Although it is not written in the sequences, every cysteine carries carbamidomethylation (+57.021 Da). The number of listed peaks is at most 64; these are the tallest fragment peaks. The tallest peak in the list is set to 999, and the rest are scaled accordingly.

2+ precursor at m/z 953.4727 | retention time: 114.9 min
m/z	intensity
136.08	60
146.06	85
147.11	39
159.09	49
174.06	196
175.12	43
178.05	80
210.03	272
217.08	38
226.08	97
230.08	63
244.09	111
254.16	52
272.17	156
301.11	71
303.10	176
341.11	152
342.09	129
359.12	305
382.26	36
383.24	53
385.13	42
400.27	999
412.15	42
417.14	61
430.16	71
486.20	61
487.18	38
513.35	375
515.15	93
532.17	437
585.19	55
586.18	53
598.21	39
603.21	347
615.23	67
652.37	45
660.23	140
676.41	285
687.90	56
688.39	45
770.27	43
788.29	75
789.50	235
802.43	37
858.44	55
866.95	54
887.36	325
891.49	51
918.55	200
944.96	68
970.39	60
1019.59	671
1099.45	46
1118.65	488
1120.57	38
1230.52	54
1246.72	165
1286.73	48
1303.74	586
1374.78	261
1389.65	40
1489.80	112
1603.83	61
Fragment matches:
y1+ +K 147.11
y3+ +PR 400.27
y4+ +I 513.35
y5+ +Y 676.41
y6+ +L 789.50
y7+ +E 918.55
y8+ +T 1019.59
y9+ +V 1118.65
y10+ +Q 1246.72
y11+ +G 1303.74
y11++ 652.37
y12+ +A 1374.78
y12++ 687.90
y13+ +D 1489.80
y14++ +N 802.43
y15++ +E 866.95
b1+ +[+42.0106]-M 174.06
b2+ +E 303.10
b3+ +N 417.14
b4+ +D 532.17
b5+ +A 603.21
b6+ +G 660.23
b7+ +Q 788.29
b8+ +V 887.36
b11+ +TEL 1230.52
y3-H2O+ 382.26
y3-NH3+ 383.24
y15-NH3++ 858.44
b4-NH3+ 515.15
b5-H2O+ 585.19
b5-NH3+ 586.18
b7-H2O+ 770.27
b9-H2O+ 970.39
a1+ 146.06
precursor-NH3++ 944.96
internal-EN-H2O 226.08
internal-ND 230.08
internal-EN 244.09
internal-PR 254.16
internal-NDA 301.11
internal-END-H2O 341.11
internal-END 359.12
internal-ENDA 430.16
Y immonium 136.08
Proposed sequence: [+42.0106]-MENDAGQVTELYIPRK - 99%
Modifications: acetylation on the N-terminus; Chemical formula: C82H132N22O28S; Calculated monoisotopic mass: 1904.9302 Da; Backbone bonds with an ion: 14 of 15; Species: Arabidopsis thaliana; Order not shown by the fragments: P14-R15

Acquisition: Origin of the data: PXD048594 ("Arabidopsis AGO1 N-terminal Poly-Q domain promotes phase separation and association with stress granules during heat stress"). Source species: Arabidopsis thaliana. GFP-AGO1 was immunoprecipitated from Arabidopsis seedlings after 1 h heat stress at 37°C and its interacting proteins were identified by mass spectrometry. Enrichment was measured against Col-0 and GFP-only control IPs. Experimental condition: material: seedlings, GFP immunoprecipitate. Proteins were digested with trypsin. Spectrometer: Q Exactive Plus.